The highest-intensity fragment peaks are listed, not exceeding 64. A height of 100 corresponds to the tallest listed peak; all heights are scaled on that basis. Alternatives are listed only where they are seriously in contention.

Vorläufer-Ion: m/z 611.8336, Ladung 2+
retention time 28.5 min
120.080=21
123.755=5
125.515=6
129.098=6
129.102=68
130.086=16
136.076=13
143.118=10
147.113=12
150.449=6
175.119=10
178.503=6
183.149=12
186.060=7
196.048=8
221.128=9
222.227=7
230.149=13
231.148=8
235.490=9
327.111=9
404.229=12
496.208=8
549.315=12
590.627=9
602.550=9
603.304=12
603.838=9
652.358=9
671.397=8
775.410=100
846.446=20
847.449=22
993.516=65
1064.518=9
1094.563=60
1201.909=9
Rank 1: KTFAPEFLNR
Confidence: confident, 99%
Mods: none
Elemental formula: C57H87N15O15
Intensity explained: 47%
Backbone bonds with an ion: 6 of 9
Observed mass: 1221.653 Da
Annotated peaks: 175.119 y1+ | 549.315 y4+ | 775.410 y6+ | 846.446 y7+ | 993.516 y8+ | 1094.563 y9+ | 230.149 b2+ | 120.080 F immonium

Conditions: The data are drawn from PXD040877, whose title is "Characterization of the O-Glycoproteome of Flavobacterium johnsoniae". Sample: Flavobacterium johnsoniae UW101. Recorded for this sample: strain: UW101; extract: SDS-PAGE gel bands, trypsin digest. Protein digestion was performed with trypsin. What were the spectra measured on? Orbitrap Fusion Lumos.